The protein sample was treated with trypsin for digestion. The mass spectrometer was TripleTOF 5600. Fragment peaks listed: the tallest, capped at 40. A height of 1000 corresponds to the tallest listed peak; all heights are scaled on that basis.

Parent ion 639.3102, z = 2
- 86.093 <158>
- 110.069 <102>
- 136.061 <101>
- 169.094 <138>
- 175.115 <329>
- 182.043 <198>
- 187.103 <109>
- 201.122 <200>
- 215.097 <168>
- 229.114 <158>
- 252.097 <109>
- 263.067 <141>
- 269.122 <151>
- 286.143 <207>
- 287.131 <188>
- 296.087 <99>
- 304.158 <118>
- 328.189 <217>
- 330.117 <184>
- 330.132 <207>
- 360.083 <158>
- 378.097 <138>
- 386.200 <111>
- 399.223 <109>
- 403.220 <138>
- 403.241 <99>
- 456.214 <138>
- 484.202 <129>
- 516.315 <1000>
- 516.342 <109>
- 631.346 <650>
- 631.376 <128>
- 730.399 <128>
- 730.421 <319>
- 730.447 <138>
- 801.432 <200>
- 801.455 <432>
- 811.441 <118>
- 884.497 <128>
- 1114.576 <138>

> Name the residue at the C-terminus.
Arginine (R)

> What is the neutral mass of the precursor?
Result 1276.606 Da; calc: (m/z − 1.00728) × 2.

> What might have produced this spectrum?
VDDM(ox)AVDLVER, probability 99%

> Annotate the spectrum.
imm(L/I) = 86.093 | int(AVD) = 286.143 | y2-17 = 287.131 | y2 = 304.158 | int(VDL) = 328.189 | b3 = 330.132 | int(DDM(ox)) = 378.097 | y3-17 = 386.200 | int(AVDL) = 399.223 | y4 = 516.315 | y5 = 631.346 | y6 = 730.399 | y7 = 801.455

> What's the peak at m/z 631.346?
The m/z 631.346 peak is y5, meaning the last 5 residues (DLVER), charge 1+.

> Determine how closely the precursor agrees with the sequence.
The error is +7.0 ppm relative to the theoretical m/z of 639.3057.